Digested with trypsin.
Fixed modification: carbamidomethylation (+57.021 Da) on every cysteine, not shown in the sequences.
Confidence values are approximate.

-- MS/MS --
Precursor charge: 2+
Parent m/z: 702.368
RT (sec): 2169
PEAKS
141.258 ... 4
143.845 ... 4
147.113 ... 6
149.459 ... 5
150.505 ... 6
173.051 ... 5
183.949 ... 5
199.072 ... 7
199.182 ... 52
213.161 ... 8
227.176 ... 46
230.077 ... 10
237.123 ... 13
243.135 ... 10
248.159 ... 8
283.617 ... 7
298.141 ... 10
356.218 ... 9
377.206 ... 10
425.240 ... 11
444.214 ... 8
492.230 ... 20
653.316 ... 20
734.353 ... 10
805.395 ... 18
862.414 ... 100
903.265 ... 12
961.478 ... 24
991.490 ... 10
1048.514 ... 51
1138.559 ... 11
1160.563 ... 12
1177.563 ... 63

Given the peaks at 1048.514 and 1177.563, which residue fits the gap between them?
Peak-to-peak difference 129.049; matches glutamate (E), residue mass 129.043.

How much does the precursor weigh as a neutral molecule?
1402.721 Da. Working: subtract the proton mass 1.00728 from the m/z, then multiply by 2.

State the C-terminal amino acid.
K, that is, lysine.

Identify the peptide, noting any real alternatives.
ILESVGAEIDETK (prob. 99%)

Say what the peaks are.
147.11 = y1+; 248.16 = y2+; 377.21 = y3+; 492.23 = y4+; 734.35 = y6+; 805.40 = y7+; 862.41 = y8+; 961.48 = y9+; 1048.51 = y10+; 1177.56 = y11+; 227.18 = b2+; 356.22 = b3+; 425.24 = b4-H2O+; 1138.56 = b11-H2O+; 199.18 = a2+; 243.14 = int(LE)